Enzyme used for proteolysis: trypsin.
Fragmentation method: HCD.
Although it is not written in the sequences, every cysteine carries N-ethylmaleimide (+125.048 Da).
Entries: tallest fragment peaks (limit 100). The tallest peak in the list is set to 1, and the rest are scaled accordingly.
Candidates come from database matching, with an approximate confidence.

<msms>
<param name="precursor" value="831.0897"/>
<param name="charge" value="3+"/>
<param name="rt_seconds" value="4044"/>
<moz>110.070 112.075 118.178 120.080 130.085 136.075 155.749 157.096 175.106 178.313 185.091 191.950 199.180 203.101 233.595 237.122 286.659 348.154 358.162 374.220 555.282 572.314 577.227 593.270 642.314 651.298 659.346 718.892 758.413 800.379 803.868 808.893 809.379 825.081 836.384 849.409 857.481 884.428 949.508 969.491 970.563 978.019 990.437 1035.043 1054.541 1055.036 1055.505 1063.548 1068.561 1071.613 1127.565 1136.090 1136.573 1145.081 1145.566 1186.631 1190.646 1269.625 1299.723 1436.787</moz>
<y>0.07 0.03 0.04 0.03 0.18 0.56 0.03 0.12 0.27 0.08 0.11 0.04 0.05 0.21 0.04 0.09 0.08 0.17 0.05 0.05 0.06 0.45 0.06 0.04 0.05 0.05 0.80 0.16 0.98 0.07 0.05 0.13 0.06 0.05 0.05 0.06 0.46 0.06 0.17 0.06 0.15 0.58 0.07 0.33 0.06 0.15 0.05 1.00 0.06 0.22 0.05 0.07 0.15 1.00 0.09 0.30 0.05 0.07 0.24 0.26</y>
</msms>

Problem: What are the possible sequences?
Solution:
- TTYGNGGQYIHLDTLVVSPTAQR: 0.99

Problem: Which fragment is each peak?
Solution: 572.314 is y5 | 286.659 is y5²⁺ | 659.346 is y6 | 758.413 is y7 | 857.481 is y8 | 970.563 is y9 | 1071.613 is y10 | 1186.631 is y11 | 1299.723 is y12 | 1436.787 is y13 | 718.892 is y13²⁺ | 949.508 is y17²⁺ | 978.019 is y18²⁺ | 1035.043 is y19²⁺ | 1063.548 is y20²⁺ | 1145.081 is y21²⁺ | 203.101 is b2 | 555.282 is y5-NH3 | 642.314 is y6-NH3 | 1054.541 is y20-H2O²⁺ | 1055.036 is y20-NH3²⁺ | 1136.573 is y21-NH3²⁺ | 185.091 is b2-H2O | 348.154 is b3-H2O | 577.227 is b6-NH3 | 808.893 is b15-H2O²⁺ | 809.379 is b15-NH3²⁺ | 175.106 is a2 | 825.081 is p-H2O³⁺ | 110.070 is immonium H | 136.075 is immonium Y

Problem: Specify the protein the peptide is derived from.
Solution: BY PROTMAP: gi|472585471|gb|EMS23025.1| acetyltransferase GNAT family [Rhodosporidium toruloides NP11] gi|647399415|emb|CDR44166.1| RHTO0S09e00760g1_1 [Rhodosporidium toruloides] (FGENESH: predicted gene_11.304, A0A0K3CMN7, Rhodotorula toruloides), residues 329 to 351 (shared; other genes: 1).

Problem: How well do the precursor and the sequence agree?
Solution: The error is -1.2 ppm relative to the theoretical m/z of 831.0907.

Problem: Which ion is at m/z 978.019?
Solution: m/z 978.019 = y18²⁺; the last 18 residues (GGQYIHLDTLVVSPTAQR), charge 2+.

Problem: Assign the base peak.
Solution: The m/z 1063.548 peak is y20²⁺, meaning the last 20 residues (GNGGQYIHLDTLVVSPTAQR), charge 2+.